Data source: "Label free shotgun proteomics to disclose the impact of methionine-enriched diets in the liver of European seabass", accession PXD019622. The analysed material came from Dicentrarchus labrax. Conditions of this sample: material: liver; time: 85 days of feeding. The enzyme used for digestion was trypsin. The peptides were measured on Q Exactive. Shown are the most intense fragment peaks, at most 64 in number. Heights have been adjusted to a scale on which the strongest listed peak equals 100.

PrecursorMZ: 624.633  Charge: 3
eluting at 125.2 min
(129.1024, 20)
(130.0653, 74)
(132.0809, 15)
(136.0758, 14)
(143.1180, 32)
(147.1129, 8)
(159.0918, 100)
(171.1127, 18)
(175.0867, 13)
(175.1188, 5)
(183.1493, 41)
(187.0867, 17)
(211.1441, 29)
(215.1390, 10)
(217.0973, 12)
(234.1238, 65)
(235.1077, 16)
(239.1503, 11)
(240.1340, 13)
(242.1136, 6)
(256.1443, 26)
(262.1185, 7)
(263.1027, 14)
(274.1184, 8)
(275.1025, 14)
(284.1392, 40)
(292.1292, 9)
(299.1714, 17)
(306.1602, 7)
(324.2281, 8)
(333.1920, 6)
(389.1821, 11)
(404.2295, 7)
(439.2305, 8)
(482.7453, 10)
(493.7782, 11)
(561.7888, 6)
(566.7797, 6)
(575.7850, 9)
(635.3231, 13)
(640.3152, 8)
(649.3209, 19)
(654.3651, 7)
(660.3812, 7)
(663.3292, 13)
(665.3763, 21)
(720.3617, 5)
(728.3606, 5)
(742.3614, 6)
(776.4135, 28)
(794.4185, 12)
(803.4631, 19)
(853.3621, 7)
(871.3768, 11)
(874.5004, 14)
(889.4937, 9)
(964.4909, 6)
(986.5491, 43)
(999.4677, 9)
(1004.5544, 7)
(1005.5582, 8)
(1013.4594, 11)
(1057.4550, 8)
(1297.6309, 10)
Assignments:
* 292.13 = y2 +WS
* 389.18 = y3 +P
* 171.11 = b2 +GL
* 299.17 = b3 +Q
* 439.23 = b8 2+
* 964.49 = b9 +S
* 482.75 = b9 2+
* 575.79 = b10 2+ +W
* 1297.63 = b11 +F
* 649.32 = b11 2+
* 742.36 = b12 2+ +W
* 274.12 = y2-H2O
* 566.78 = b10-H2O 2+
* 640.32 = b11-H2O 2+
* 143.12 = a2
* 159.09 = imm(W)
Call: GLQKPSEHSWFWPWS
Certainty: almost certain, 99%
Modified residues: none
Formula: C91H118N22O22
Calculated mass: 1870.8791 Da
Cleavages seen: 8 of 14
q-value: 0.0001
Protein match: ATP synthase F(0) complex subunit 8 (mt-atp8, Q36362)
Location: 41-55
Protein's organism: Dicentrarchus labrax